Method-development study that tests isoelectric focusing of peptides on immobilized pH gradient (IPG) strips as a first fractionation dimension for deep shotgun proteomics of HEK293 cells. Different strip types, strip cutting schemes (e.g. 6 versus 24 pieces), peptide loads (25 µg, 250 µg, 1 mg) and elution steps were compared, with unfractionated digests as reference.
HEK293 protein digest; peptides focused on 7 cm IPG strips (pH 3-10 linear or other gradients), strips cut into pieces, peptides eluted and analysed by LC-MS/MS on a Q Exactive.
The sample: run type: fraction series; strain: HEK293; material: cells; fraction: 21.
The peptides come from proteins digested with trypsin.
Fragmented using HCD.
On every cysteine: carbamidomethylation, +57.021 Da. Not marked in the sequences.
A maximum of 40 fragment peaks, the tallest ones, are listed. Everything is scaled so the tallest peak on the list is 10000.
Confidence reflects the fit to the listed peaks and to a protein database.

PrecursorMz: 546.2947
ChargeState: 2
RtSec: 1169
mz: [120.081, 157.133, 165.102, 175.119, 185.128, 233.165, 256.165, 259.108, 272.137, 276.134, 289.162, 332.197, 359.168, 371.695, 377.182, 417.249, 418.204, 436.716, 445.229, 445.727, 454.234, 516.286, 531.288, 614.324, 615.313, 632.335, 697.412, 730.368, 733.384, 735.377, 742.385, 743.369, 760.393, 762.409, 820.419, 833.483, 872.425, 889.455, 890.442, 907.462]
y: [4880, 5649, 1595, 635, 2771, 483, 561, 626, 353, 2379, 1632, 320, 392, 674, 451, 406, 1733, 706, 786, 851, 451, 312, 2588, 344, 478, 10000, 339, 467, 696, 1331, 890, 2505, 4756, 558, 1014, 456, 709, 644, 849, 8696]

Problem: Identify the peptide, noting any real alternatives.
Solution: AIFQTIQ(+0.98)NR
Confidence: 99%

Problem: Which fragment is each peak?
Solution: 175.119: y1 | 289.162: y2 | 418.204: y3 | 531.288: y4 | 632.335: y5 | 760.393: y6 | 907.462: y7 | 454.234: y7 2+ | 185.128: b2 | 332.197: b3 | 272.137: y2-NH3 | 614.324: y5-H2O | 615.313: y5-NH3 | 742.385: y6-H2O | 743.369: y6-NH3 | 371.695: y6-H2O 2+ | 889.455: y7-H2O | 890.442: y7-NH3 | 445.229: y7-H2O 2+ | 157.133: a2 | 276.134: FQ internal | 359.168: FQT-H2O internal | 377.182: FQT internal | 120.081: immonium F | 445.727: y7-H2O 2+ isotope